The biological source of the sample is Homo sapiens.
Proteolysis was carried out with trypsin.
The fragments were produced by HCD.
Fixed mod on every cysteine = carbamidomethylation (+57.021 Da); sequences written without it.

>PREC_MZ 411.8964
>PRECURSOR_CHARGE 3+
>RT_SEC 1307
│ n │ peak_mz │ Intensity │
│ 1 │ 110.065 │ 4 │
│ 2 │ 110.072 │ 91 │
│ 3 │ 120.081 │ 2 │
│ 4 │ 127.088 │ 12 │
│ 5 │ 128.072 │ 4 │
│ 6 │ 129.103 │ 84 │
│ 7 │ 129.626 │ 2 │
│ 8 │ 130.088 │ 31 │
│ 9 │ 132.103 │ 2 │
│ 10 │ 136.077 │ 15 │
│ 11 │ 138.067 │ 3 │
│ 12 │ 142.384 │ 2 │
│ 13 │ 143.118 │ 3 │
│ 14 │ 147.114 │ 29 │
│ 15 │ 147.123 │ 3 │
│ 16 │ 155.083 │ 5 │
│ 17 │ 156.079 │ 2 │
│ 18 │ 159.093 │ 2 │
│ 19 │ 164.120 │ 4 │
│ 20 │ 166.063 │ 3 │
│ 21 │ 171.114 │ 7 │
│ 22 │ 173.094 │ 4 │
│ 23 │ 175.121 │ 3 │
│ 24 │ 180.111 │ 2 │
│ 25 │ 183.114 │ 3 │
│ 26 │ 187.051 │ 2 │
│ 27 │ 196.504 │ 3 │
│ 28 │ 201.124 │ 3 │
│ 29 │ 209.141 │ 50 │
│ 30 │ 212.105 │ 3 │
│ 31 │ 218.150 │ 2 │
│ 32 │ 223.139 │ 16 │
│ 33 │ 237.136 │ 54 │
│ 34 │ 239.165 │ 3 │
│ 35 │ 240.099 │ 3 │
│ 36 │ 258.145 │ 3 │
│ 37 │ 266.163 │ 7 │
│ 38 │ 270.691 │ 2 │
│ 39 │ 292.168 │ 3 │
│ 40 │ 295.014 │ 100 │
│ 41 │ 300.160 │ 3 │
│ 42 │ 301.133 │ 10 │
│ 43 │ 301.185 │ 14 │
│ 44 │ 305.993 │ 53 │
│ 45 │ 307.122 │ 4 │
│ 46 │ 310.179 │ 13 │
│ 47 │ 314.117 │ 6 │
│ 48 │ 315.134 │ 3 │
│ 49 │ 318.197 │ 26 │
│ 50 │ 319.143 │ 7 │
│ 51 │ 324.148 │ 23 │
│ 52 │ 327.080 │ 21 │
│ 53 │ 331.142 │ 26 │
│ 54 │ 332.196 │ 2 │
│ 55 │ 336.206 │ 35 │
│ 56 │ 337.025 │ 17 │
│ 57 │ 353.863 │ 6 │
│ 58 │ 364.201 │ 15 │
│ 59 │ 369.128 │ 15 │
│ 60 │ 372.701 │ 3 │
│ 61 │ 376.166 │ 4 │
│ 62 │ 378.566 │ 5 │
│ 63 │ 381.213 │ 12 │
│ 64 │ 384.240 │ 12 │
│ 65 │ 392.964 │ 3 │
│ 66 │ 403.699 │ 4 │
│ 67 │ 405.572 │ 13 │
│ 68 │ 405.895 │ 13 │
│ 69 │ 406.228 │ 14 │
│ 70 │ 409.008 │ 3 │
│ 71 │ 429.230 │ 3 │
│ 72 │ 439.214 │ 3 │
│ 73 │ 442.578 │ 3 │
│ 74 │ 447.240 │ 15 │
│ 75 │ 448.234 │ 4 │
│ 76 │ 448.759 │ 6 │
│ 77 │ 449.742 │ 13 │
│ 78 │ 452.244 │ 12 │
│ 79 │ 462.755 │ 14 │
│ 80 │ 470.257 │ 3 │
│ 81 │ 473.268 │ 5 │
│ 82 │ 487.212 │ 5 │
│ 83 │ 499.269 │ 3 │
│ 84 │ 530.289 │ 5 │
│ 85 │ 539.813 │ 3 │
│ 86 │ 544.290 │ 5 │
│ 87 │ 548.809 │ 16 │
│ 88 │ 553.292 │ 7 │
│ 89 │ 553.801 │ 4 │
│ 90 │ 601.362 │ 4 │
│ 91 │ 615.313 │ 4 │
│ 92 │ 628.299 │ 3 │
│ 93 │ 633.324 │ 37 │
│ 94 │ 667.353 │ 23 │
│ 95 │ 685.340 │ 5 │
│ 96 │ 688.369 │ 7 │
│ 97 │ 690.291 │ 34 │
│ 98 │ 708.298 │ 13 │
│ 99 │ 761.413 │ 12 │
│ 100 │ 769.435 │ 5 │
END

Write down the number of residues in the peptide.
It has 9 residues.

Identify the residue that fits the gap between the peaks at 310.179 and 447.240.
Spacing 137.061 -> histidine (H), residue mass 137.059.

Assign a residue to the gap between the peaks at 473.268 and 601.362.
The gap is 128.094, which matches lysine (K), residue mass 128.095.

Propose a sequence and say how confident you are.
HVVHKWHYK
Estimated probability: 99%

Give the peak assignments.
110.065 -> b2-H2O^2, 110.072 -> imm. H, 129.103 -> y1-H2O, 130.088 -> y1-NH3, 136.077 -> imm. Y, 147.114 -> y1, 159.093 -> imm. W, 209.141 -> a2, 237.136 -> b2, 266.163 -> internal HK, 292.168 -> y2-H2O, 301.133 -> internal HY, 301.185 -> b5^2, 310.179 -> y2, 318.197 -> b3-H2O, 324.148 -> internal WH, 336.206 -> b3, 372.701 -> y5-NH3^2, 381.213 -> y5^2, 405.895 -> precursor-H2O^3, 406.228 -> precursor-H2O^3 isotope, 429.230 -> y3-H2O, 447.240 -> y3, 449.742 -> y6^2, 452.244 -> internal HKW, 462.755 -> b7^2, 473.268 -> b4, 487.212 -> internal WHY, 544.290 -> b8^2, 548.809 -> y8^2, 601.362 -> b5, 615.313 -> y4-H2O, 633.324 -> y4, 761.413 -> y5, 769.435 -> b6-H2O

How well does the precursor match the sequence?
Expected m/z 411.8928; deviation +8.6 ppm.

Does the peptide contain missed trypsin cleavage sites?
After K5; 1 in total.

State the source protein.
THO complex subunit 2 (THOC2, Q8NI27), residues 1095 to 1103.

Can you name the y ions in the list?
y1, y2, y3, y4, y5, y6 and y8.